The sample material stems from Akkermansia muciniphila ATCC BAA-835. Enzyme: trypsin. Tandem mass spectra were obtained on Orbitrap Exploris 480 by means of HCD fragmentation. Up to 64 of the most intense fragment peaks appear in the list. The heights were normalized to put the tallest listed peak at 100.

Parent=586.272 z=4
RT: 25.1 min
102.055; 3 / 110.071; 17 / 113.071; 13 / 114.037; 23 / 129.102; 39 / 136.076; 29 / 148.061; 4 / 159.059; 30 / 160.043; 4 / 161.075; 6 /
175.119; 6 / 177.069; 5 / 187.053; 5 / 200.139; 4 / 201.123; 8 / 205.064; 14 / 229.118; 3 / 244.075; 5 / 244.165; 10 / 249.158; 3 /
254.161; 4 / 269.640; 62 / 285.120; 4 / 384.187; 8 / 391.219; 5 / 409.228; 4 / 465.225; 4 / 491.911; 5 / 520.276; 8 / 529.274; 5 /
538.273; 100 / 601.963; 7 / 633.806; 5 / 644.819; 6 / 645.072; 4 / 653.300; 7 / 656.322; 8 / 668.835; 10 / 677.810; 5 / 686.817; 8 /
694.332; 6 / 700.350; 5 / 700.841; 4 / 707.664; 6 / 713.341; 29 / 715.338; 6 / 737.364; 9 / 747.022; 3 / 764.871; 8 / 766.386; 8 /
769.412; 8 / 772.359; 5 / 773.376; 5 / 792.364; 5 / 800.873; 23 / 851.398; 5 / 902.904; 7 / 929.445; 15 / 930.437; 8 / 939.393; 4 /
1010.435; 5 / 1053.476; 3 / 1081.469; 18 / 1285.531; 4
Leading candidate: CTGNYGRFDEAAKYIDPRHE
Probability correct: 0.99
PTMs: none; Monoisotopic mass: 2341.0546 Da; Backbone bonds with an ion: 12 of 19; From protein: NIF system FeS cluster assembly NifU N-terminal domain-containing protein (Amuc_1902, B2UNK0); Residues: 211-230; Species: Akkermansia muciniphila; Precursor neutral mass: 2341.059 Da; Order not shown by the fragments: G6-A12, P17-R18
Fragment matches: y1 at 148.061; y2 at 285.120; y4 at 538.273; y4++ at 269.640; y5 at 653.300; y6 at 766.386; y7 at 929.445; y7++ at 465.225; y8++ at 529.274; y15+++ at 601.963; y16+++ at 656.322; y17+++ at 694.332; y18+++ at 713.341; y19+++ at 747.022; b2 at 205.064; b12 at 1285.531; b16++ at 902.904; y8-H2O++ at 520.276; b2-H2O at 187.053; b3-H2O at 244.075; a2 at 177.069; int(AK) at 200.139; int(ID-CO) at 201.123; int(ID) at 229.118; int(PR) at 254.161; int(PRH) at 391.219; immonium E at 102.055; immonium H at 110.071; immonium Y at 136.076